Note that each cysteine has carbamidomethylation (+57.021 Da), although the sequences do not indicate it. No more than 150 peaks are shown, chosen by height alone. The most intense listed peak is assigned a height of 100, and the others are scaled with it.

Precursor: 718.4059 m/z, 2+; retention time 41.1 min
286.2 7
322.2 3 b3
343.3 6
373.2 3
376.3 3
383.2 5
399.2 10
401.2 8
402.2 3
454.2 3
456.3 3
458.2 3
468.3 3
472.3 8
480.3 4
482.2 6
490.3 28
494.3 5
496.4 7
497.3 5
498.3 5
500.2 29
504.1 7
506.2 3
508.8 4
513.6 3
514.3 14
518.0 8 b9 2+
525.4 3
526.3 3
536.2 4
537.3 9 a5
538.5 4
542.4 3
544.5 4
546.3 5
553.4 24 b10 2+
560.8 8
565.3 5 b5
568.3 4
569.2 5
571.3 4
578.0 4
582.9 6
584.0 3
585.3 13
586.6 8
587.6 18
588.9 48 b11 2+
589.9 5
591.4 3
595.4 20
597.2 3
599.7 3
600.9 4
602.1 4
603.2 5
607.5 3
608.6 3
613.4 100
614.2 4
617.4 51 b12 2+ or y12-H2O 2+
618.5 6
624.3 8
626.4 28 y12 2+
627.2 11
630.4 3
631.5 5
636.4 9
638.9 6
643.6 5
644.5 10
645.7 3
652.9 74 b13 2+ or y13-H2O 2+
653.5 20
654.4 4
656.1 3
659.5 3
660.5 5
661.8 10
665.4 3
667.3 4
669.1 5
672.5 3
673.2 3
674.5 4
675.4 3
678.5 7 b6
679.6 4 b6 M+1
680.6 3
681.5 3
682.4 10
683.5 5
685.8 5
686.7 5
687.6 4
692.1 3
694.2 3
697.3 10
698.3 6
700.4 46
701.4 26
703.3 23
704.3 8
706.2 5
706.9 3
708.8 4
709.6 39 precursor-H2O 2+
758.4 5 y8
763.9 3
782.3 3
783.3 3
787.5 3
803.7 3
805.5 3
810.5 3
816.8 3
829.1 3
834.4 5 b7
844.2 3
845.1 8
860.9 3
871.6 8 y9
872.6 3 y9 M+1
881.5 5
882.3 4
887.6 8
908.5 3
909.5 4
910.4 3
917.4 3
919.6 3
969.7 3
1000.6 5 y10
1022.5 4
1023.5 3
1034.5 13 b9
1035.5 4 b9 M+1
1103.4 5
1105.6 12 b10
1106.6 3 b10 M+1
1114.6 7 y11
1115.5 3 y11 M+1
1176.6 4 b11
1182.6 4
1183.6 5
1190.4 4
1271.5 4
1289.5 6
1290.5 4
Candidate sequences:
#1 LAHNEIRTVAAGAL (firm, 99%)
Elemental formula: C62H106N20O19
Calculated mass: 1434.7943 Da
Precursor error: +2.0 ppm
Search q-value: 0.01
Order taken from the database: L1-A2, T8-V9, G12-L14

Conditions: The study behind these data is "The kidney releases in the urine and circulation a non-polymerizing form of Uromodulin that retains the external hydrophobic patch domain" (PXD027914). Origin (species): Homo sapiens. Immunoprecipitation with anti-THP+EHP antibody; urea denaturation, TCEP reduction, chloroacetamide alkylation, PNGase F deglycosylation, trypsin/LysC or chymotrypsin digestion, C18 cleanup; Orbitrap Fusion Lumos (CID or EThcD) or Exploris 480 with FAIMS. For digestion, chymotrypsin was used. Fragment ions were generated by CID. MS2 resolution: low (0.5 m/z tolerance).